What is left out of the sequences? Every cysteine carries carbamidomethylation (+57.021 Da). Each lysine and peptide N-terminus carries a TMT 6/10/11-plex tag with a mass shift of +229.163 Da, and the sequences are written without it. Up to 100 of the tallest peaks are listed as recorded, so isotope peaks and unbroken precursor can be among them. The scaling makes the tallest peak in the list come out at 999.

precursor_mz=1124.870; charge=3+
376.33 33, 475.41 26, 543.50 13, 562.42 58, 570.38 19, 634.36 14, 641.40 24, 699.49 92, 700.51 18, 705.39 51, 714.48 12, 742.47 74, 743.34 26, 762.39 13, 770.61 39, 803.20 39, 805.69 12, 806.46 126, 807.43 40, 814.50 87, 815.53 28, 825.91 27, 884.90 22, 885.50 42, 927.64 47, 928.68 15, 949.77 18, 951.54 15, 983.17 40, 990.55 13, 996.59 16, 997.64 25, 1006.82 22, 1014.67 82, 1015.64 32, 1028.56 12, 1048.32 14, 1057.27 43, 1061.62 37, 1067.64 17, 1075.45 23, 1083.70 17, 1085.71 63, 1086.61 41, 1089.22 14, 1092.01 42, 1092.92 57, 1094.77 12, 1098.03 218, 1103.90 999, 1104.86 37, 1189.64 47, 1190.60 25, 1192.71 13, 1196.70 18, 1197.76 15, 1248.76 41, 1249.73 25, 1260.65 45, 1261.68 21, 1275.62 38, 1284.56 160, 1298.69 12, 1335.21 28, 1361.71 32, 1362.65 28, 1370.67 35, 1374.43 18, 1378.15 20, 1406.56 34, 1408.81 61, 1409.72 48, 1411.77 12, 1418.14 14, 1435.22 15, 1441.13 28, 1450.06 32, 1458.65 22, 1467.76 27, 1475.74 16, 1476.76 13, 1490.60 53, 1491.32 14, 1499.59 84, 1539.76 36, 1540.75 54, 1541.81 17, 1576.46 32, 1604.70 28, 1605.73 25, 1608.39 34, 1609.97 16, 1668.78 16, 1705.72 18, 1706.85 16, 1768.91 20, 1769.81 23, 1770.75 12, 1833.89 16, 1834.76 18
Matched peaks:
- 376.33: y1 +K
- 475.41: y2 +V
- 562.42: y3 +S
- 699.49: y4 +H
- 814.50: y5 +D
- 927.64: y6 +L
- 1014.67: y7 +S
- 1085.71: y8 +A
- 1248.76: y9 +Y
- 1408.81: y10 +C
- 1539.76: y11 +M
- 770.61: y11^2
- 1768.91: y13 +TQ
- 884.90: y13^2
- 1057.27: y16^2 +TNE
- 1284.56: y21^2
- 705.39: b4
- 806.46: b5 +T
- 1061.62: b8 +PSA
- 1189.64: b9 +Q
- 1260.65: b10 +A
- 1361.71: b11 +T
- 1604.70: b13 +NE
- 1833.89: b15 +TQ
- 983.17: b16^2 +M
- 1499.59: b25^2
- 1458.65: b12-NH3
- 700.51: y4+i
- 807.43: b5+i
- 815.53: y5+i
- 928.68: y6+i
- 1015.64: y7+i
- 1086.61: y8+i
- 1190.60: b9+i
- 1249.73: y9+i
- 1261.68: b10+i
- 1362.65: b11+i
- 1409.72: y10+i
- 1605.73: b13+i
- 1769.81: y13+i
- 1834.76: b15+i
Top candidate: M(+15.99)QEATPSAQATNETQMCYASLDHSVK
P(correct): 99%
Could also be: none in contention
Molecular formula: C134[13C]8H228N36[15N]2O50S3
Calculated mass: 3371.5838 Da
Cleavages seen: 18 of 25
Organism: Homo sapiens
Observed mass: 3371.588 Da
Residues whose order the peaks leave open: M1-A4, P6-A8, N12-E13, T14-Q15

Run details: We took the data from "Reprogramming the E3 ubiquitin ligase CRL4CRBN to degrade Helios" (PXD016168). Sample source (organism): Homo sapiens. Conditions of this sample: run type: fraction series; strain: Jurkat; material: cells; health: T-cell acute lymphoblastic leukemia cell line; time: 4 hours; tmt channels: vehicle (DMSO) x3, ALV1 1 µM, ALV2 1 µM; fraction: 9. Proteins were cut into peptides with trypsin. Tandem mass spectra were obtained on Orbitrap Fusion Lumos by means of CID fragmentation. Low-resolution MS/MS; allow 0.5 m/z on fragment masses.